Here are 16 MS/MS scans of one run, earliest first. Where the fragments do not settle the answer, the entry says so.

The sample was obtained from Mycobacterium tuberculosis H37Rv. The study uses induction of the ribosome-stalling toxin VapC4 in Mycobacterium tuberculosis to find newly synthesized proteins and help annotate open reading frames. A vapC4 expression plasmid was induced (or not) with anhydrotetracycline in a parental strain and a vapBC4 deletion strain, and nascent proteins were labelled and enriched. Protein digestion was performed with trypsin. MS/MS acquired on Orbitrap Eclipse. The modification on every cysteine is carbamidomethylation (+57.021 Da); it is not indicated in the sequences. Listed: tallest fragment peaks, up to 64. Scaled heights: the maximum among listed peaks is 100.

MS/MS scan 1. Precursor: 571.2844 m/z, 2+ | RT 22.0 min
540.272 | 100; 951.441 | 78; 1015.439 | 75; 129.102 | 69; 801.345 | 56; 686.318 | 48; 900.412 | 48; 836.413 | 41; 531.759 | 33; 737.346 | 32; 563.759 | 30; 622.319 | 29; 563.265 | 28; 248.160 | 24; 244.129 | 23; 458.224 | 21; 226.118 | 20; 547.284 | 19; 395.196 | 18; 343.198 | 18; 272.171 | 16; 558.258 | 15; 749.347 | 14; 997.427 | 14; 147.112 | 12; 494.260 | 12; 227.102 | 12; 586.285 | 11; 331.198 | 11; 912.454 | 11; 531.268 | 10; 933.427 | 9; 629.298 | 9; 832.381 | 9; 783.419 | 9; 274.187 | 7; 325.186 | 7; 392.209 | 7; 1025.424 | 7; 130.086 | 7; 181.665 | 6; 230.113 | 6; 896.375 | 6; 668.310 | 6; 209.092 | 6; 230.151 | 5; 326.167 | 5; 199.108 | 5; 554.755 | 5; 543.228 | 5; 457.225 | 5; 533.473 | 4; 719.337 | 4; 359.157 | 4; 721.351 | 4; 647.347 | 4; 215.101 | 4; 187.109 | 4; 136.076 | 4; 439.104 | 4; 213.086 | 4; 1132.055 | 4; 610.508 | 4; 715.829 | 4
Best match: TQEHVSGEVR [probable]
Fragment ions: b2-NH3 = 213.086, b2 = 230.113, y2 = 274.187, b3 = 359.157, y7^2+ = 392.209, y5 = 547.284, y8 = 912.454
Probably mixed in: KDVDGAYM[Oxidation]TK [z=2] - y1 = 147.112, b2 = 244.129, y2 = 248.160, b3 = 343.198, y3 = 395.196, b4 = 458.224, y4 = 558.258, b6 = 586.285, y5 = 629.298, y6 = 686.318, b7 = 749.347, y7 = 801.345, y8 = 900.412, b9 = 997.427, y9 = 1015.439

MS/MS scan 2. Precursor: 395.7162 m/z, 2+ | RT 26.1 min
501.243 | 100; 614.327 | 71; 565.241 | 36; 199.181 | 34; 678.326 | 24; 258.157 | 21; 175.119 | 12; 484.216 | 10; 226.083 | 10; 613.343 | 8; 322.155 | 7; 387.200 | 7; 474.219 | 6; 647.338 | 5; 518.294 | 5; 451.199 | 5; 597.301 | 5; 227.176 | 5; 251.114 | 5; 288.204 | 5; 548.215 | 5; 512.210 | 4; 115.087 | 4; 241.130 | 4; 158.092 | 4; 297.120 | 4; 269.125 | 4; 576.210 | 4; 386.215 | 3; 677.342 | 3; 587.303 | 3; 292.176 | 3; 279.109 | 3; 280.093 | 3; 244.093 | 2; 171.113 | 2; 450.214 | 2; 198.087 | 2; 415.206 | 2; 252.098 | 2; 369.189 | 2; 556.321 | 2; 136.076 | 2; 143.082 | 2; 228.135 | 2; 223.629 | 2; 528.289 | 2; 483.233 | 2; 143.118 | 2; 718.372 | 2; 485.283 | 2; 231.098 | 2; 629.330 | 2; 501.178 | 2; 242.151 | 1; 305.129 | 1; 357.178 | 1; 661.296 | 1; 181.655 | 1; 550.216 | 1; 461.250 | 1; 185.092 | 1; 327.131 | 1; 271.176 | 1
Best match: IGAVAM[Oxidation]GR [probable]
Fragment ions: a2 = 143.118, y1-NH3 = 158.092, b2 = 171.113, y1 = 175.119, b3 = 242.151, y4-CH4SO = 386.215, prec-NH3^2+ = 387.200, y4 = 450.214, y5-CH4SO = 485.283, y6-CH4SO = 556.321, y7-CH4SO = 613.343, y7 = 677.342

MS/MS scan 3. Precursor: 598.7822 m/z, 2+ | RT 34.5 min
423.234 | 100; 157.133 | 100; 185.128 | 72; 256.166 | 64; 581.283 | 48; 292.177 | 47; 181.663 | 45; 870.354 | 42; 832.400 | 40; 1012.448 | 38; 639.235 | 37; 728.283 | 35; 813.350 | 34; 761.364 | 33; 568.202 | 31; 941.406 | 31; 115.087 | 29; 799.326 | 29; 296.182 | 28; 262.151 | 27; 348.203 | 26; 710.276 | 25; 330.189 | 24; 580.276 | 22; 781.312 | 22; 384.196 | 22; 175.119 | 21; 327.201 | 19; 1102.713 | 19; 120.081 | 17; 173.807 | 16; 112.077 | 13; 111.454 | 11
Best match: ALAAAAGEDHEAA [probable]
Fragment ions: a2 = 157.133, b2 = 185.128, b3 = 256.166, b4 = 327.201, y7-H2O = 710.276, y7 = 728.283, y8-H2O = 781.312, y8 = 799.326, y9 = 870.354, y10 = 941.406, y11 = 1012.448

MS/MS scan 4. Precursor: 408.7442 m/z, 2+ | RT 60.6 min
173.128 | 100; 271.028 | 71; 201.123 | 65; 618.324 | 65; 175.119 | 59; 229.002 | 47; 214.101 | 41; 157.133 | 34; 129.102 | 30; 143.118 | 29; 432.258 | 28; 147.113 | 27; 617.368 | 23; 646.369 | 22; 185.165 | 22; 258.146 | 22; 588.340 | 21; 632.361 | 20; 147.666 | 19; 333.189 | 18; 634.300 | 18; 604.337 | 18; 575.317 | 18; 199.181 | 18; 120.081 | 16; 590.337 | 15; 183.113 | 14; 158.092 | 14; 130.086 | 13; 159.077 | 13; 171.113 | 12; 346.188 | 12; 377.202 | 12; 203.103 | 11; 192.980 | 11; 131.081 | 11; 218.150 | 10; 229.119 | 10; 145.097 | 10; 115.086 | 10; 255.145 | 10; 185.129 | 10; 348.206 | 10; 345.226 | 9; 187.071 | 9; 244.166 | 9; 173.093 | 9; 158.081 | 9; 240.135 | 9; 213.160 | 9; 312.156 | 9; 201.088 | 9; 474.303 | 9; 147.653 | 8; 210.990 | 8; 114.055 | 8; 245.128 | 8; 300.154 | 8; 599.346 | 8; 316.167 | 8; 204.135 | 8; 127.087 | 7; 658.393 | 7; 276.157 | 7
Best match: IVGEVTAK [favoured]
Fragment ions: y1-H2O = 129.102, y1-NH3 = 130.086, y1 = 147.113, a2 = 185.165, y2-NH3 = 201.123, b2 = 213.160, y2 = 218.150

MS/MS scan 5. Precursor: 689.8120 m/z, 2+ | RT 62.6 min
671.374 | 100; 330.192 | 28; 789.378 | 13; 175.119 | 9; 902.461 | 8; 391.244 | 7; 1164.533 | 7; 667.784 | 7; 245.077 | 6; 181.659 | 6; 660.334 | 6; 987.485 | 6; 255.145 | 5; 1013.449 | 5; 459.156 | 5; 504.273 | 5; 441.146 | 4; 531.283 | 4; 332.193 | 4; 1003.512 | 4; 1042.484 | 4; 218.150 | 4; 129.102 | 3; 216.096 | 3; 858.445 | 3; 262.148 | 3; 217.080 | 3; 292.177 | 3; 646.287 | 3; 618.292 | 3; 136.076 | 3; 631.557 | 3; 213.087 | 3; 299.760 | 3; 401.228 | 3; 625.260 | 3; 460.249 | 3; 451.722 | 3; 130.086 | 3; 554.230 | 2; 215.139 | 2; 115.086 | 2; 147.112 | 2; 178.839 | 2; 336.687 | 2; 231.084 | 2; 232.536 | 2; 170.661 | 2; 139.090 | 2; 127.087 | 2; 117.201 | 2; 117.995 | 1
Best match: EDMTLEEAQNAK [secure]
Fragment ions: y1-H2O = 129.102, y1-NH3 = 130.086, y1 = 147.112, a2 = 217.080, y2 = 218.150, b2 = 245.077, y3 = 332.193, b4-H2O = 459.156, y4 = 460.249, y5 = 531.283, y6 = 660.334, y7 = 789.378, y8 = 902.461, y9 = 1003.512

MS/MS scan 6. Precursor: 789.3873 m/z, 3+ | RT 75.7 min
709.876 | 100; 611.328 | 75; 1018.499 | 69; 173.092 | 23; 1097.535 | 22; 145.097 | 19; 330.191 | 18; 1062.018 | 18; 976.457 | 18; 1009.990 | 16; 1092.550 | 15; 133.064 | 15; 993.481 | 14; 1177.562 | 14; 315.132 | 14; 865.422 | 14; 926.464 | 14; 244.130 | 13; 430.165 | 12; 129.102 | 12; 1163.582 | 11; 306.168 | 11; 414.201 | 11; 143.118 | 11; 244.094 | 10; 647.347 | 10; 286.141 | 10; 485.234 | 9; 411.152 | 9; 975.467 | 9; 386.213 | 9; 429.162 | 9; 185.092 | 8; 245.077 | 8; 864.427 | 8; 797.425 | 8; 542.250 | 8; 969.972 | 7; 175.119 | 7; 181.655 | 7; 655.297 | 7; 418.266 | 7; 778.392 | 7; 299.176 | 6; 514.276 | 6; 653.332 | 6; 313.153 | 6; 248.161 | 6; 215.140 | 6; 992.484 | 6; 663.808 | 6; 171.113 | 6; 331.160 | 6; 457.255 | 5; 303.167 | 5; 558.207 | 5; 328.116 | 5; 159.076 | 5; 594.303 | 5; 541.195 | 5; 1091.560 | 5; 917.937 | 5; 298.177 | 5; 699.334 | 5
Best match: TAASPSPSRPQSSSNNSVPGAPNR [secure]
Fragment ions: a2 = 145.097, internal AS = 159.076, b2 = 173.092, y1 = 175.119, internal SP = 185.092, b3 = 244.130, a4 = 303.167, y6^2+ = 306.168, b4-H2O = 313.153, b4 = 331.160, y3 = 386.213, y4 = 457.255, y5 = 514.276, y6-NH3 = 594.303, y6 = 611.328, b8 = 699.334, y8 = 797.425, b19-H2O^2+ = 917.937, y18^2+ = 926.464, y19^2+ = 969.972, y20-NH3^2+ = 1009.990, y20^2+ = 1018.499, y21^2+ = 1062.018, y22^2+ = 1097.535
Probably mixed in: AVDQAVQSMGGNGLTK [z=2] - b2 = 171.113, y2 = 248.161, b3 = 286.141, b4 = 414.201, y4 = 418.266, b5 = 485.234, y9 = 864.427, y10 = 992.484, y11 = 1091.560

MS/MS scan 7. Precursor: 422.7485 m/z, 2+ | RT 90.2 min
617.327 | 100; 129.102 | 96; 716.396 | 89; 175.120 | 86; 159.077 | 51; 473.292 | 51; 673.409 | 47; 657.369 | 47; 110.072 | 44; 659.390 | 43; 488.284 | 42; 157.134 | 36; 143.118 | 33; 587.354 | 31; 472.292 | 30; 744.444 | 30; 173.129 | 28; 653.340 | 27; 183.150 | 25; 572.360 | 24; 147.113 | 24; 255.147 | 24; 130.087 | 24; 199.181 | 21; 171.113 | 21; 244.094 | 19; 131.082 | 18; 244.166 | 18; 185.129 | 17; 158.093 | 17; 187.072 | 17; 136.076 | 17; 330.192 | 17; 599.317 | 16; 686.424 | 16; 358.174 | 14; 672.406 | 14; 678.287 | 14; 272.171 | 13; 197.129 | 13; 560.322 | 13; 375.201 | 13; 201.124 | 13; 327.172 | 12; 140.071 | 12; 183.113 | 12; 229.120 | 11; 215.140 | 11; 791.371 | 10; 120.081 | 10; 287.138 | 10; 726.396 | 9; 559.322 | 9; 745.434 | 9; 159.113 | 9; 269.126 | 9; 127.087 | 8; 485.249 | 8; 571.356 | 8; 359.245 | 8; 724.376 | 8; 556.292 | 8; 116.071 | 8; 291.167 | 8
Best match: KVEIAER [secure]
Fragment ions: y1-NH3 = 158.093, y1 = 175.120, y2-NH3 = 287.138, y3-NH3 = 358.174, y3 = 375.201, y4 = 488.284, y5-H2O = 599.317, y5 = 617.327, y6 = 716.396

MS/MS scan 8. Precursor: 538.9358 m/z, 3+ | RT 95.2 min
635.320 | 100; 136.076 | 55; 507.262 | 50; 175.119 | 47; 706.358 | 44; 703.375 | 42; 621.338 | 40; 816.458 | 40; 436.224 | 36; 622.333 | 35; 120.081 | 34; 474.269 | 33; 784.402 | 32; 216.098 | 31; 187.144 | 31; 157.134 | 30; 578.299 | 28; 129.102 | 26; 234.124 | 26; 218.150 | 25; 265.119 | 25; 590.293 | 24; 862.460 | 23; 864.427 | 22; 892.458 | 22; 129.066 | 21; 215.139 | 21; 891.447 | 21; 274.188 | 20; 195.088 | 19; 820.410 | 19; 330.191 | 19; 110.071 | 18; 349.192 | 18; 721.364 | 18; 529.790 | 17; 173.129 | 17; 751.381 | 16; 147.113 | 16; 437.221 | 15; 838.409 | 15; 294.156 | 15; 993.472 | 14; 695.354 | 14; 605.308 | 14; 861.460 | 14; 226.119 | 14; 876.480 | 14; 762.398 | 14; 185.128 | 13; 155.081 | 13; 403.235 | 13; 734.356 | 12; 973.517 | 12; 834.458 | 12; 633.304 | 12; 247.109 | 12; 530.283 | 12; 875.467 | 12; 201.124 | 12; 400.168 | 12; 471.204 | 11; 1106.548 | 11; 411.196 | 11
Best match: TNVGHLESAAGAASMAK [secure]
Fragment ions: H immonium = 110.071, internal AG = 129.066, y1-H2O = 129.102, y1 = 147.113, internal GH = 195.088, y2-NH3 = 201.124, b2 = 216.098, y2 = 218.150, internal VGH = 294.156, y3 = 349.192, b8-NH3^2+ = 411.196, y4 = 436.224, y5 = 507.262, y6 = 578.299, b13^2+ = 590.293, b6-NH3 = 605.308, b6 = 622.333, y7 = 635.320, y8 = 706.358, b7-NH3 = 734.356, b7 = 751.381, b8 = 838.409, y10 = 864.427, y11 = 993.472, y12 = 1106.548

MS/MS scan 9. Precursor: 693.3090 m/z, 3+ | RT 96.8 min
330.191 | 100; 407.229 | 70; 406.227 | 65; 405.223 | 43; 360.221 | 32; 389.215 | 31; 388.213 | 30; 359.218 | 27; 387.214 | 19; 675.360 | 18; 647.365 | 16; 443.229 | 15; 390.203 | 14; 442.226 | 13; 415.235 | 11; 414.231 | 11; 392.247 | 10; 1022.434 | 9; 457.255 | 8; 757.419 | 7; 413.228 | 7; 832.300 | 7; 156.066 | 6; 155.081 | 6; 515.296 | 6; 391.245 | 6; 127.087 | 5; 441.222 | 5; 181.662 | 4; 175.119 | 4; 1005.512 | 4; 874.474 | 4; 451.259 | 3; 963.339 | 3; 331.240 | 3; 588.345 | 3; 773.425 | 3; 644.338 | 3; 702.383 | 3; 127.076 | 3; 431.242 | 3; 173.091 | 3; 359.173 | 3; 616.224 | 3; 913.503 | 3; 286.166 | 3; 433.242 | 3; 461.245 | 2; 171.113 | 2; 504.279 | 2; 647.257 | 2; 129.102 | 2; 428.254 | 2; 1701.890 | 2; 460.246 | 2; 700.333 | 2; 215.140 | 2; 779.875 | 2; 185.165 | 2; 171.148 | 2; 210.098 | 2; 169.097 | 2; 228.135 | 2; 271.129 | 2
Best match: RGGDDDSEMSDGVLESGPVR [probable]
Fragment ions: b3-H2O^2+ = 127.076, y1 = 175.119, y4 = 428.254, y9^2+ = 457.255, y5 = 515.296, b6 = 616.224, y6 = 644.338, y7 = 757.419, b8 = 832.300, y9 = 913.503, b9 = 963.339

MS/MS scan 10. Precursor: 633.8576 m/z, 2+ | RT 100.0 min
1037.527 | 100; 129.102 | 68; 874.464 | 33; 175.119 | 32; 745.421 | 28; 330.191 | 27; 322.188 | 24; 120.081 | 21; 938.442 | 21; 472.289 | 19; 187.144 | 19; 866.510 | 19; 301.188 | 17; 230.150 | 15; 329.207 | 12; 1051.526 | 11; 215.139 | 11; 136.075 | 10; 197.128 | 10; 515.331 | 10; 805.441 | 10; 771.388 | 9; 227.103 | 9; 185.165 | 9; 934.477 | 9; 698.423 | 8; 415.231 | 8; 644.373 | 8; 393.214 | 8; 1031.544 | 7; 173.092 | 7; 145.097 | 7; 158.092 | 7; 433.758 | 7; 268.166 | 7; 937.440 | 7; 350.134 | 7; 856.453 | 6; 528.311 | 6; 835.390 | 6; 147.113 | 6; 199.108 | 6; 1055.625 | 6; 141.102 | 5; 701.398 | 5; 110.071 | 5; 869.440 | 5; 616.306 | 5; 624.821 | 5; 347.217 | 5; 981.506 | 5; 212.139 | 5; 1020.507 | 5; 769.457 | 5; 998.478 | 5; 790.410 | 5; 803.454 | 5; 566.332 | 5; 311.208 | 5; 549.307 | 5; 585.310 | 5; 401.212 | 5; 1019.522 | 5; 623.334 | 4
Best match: ATLDPAGILNPGK [probable]
Fragment ions: y1-H2O = 129.102, a2 = 145.097, y1 = 147.113, b2 = 173.092, b3-H2O = 268.166, y3 = 301.188, y4 = 415.231, y9^2+ = 433.758, y5 = 528.311, y7 = 698.423, y8 = 769.457, y9 = 866.510
Probably mixed in: TKYETELNLR [z=2] - y1 = 175.119, b2 = 230.150, b3 = 393.214, y4 = 515.331, y5 = 644.373, y6 = 745.421, y7 = 874.464, y8 = 1037.527

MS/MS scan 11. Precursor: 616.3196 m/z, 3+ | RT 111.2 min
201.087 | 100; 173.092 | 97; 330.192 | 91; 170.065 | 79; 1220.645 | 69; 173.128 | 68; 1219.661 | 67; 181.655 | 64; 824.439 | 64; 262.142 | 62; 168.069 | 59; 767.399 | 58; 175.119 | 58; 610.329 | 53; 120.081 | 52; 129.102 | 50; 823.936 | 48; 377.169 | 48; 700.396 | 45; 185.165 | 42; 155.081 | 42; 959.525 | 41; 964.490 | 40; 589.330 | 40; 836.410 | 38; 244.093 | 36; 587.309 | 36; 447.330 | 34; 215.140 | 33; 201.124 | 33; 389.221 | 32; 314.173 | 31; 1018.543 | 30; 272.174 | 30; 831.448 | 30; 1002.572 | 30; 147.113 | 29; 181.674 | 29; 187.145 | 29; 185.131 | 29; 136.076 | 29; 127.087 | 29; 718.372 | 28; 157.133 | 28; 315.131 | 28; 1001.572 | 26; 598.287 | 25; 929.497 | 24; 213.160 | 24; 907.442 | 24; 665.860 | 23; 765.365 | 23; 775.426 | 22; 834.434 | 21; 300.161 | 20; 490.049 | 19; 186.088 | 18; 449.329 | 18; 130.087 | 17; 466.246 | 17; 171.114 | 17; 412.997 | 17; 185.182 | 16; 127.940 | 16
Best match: AELANEPYKLELVDDK [secure]
Fragment ions: y1-H2O = 129.102, y1-NH3 = 130.087, Y immonium = 136.076, y1 = 147.113, a2 = 173.092, b2 = 201.087, y2 = 262.142, b3 = 314.173, internal ANE = 315.131, y3 = 377.169, internal PYK = 389.221, y5 = 589.330, y10^2+ = 610.329, y11-H2O^2+ = 665.860, y6 = 718.372, y13^2+ = 767.399, y14^2+ = 823.936, y14^2+ 13C = 824.439, y7 = 831.448, y8 = 959.525, y10 = 1219.661

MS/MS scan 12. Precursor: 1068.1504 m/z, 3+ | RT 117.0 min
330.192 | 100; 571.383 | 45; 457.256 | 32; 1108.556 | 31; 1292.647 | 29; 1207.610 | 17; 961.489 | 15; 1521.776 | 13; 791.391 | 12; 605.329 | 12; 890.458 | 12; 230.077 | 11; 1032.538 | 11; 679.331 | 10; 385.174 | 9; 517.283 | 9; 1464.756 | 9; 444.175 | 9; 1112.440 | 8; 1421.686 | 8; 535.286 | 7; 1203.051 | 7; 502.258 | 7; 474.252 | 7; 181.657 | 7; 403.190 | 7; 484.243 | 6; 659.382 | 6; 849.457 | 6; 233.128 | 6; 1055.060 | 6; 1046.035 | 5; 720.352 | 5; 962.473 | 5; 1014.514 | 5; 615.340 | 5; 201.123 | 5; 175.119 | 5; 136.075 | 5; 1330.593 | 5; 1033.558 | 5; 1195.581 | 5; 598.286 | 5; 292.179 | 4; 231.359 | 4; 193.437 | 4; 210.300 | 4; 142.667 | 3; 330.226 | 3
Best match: DNVDVAGQPSMHGTDAWEPYAAVADSEITR [probable]
Fragment ions: Y immonium = 136.075, y1 = 175.119, b2 = 230.077, b4 = 444.175, y5 = 605.329, y6 = 720.352, y7 = 791.391, y8 = 890.458, y9 = 961.489, y10-H2O = 1014.514, y10 = 1032.538, y11 = 1195.581, y12 = 1292.647, y25^2+ = 1330.593, y13 = 1421.686
Probably mixed in: VDSSLLGGTVVGSDYDPLLTK [z=2] - y5 = 571.383, y10 = 1108.556, y14 = 1464.756, y15 = 1521.776

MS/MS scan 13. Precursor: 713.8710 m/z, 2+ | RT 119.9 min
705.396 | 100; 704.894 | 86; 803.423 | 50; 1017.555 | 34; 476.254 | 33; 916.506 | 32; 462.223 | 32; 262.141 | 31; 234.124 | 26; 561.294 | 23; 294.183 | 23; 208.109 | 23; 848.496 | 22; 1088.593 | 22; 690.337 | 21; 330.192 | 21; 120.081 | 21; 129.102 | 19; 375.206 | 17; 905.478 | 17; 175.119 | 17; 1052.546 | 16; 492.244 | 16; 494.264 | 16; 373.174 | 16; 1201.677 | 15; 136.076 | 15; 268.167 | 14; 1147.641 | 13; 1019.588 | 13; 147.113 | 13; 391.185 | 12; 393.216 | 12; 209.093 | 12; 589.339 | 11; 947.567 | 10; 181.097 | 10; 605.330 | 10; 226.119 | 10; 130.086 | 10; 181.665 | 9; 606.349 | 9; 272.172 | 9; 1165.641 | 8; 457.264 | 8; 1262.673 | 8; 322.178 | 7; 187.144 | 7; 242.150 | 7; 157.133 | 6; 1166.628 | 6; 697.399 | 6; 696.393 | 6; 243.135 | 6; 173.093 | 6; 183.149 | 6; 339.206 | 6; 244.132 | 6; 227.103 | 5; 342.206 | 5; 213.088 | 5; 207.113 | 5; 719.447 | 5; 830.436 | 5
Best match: NFLFSNVIGSNSK [probable]
Fragment ions: F immonium = 120.081, y1-H2O = 129.102, y1-NH3 = 130.086, y1 = 147.113, a2 = 234.124, b3 = 375.206, y5 = 492.244, y6 = 605.330, y9 = 905.478, y10 = 1052.546, y11 = 1165.641
Probably mixed in: QPIATILEVAEDK [z=2] - b2 = 226.119, y2 = 262.141, b3 = 339.206, y3 = 391.185, y4 = 462.223, y5 = 561.294, y6 = 690.337, y7 = 803.423, y8 = 916.506, y9 = 1017.555, y10 = 1088.593, y11 = 1201.677

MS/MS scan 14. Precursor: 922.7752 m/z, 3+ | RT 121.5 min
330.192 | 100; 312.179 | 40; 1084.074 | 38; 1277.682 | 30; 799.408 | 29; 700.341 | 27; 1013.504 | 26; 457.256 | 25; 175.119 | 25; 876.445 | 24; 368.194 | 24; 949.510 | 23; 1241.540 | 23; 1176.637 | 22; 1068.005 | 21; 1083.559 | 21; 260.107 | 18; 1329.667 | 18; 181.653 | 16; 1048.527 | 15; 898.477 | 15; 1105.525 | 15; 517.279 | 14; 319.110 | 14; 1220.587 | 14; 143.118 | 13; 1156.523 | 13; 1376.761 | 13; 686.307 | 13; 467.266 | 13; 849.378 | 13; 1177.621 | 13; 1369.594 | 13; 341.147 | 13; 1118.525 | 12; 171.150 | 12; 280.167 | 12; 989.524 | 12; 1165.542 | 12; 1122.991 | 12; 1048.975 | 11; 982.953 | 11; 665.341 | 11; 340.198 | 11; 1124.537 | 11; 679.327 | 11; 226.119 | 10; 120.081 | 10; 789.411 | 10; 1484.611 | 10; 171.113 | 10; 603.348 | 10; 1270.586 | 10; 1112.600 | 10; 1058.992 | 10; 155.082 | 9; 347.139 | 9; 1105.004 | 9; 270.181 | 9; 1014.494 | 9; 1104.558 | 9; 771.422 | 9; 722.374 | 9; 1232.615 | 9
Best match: VCSALTPGNVVLADQGTSFYGMADHR [probable]
Fragment ions: F immonium = 120.081, y1 = 175.119, b2 = 260.107, y2 = 312.179, internal CSA = 319.110, b3 = 347.139, internal PGNV = 368.194, y6 = 686.307, y7 = 849.378, y20-H2O^2+ = 1058.992, y20^2+ = 1068.005, y21^2+ = 1118.525, y11 = 1241.540, y12 = 1369.594, y13 = 1484.611
Probably mixed in: AVPTVVTGAVGVAAYEALR [z=2] - b2 = 171.113, y9 = 949.510, y12 = 1176.637, y13 = 1277.682, y14 = 1376.761

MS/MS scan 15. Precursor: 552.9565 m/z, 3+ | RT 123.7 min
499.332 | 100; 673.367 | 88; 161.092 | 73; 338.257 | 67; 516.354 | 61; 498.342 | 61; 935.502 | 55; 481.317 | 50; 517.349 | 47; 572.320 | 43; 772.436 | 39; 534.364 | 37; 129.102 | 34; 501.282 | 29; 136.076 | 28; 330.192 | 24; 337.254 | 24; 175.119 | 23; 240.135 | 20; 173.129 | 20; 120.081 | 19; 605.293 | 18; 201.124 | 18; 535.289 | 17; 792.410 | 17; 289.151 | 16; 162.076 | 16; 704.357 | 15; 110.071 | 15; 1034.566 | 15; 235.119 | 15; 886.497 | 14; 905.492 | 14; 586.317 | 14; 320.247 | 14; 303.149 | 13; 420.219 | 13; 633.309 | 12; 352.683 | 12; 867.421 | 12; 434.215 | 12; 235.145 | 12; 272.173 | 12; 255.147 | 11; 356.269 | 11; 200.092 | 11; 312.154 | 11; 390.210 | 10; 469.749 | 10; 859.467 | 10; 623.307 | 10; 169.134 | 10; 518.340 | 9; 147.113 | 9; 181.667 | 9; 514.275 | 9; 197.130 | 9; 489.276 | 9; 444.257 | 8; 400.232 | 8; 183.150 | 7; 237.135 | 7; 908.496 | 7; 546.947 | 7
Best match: EKMPHVYVTATQPR [secure]
Fragment ions: H immonium = 110.071, Y immonium = 136.076, y1 = 175.119, b2-H2O = 240.135, y2-NH3 = 255.147, y2 = 272.173, b5-H2O^2+ = 303.149, b5^2+ = 312.154, b6-H2O^2+ = 352.683, y3 = 400.232, b7-H2O^2+ = 434.215, y4 = 501.282, prec-H2O^3+ = 546.947, y5 = 572.320, y10^2+ = 586.317, b5-H2O = 605.293, b5 = 623.307, y6 = 673.367, b6-H2O = 704.357, y7 = 772.436, b7-H2O = 867.421, y8 = 935.502, y9 = 1034.566

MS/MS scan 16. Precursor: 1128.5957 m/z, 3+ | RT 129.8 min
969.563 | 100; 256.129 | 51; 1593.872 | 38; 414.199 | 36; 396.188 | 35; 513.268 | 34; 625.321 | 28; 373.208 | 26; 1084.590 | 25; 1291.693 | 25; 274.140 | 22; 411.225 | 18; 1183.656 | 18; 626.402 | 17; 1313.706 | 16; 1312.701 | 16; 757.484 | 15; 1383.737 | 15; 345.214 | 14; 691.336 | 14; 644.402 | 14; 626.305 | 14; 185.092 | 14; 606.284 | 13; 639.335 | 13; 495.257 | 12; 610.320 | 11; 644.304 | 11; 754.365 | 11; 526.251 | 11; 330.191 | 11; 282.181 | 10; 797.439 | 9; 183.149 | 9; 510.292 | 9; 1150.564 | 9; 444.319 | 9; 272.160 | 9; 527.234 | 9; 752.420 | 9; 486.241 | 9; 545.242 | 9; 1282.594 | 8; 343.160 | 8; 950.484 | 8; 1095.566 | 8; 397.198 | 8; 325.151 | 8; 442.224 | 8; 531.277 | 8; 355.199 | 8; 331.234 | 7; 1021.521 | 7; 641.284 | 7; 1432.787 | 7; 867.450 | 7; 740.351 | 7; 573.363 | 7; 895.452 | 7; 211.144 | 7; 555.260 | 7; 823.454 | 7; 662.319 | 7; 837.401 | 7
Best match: GLPAQGDDVDLSNVVLIIGSEPVSIDAVTTFNK [uncertain]
Fragment ions: y6^2+ = 355.199, y5 = 610.320, y8 = 895.452, y10 = 1095.566, b13 = 1282.594, y12 = 1291.693
Probably mixed in: TTAVMSAPLAEVDPDIAELLAK [z=2] - b3 = 274.140, y3 = 331.234, b4 = 373.208, y4 = 444.319, y5 = 573.363, y6 = 644.402, b7 = 662.319, y7 = 757.484, y9 = 969.563, y10 = 1084.590, y11 = 1183.656, y12 = 1312.701, y13 = 1383.737, y15 = 1593.872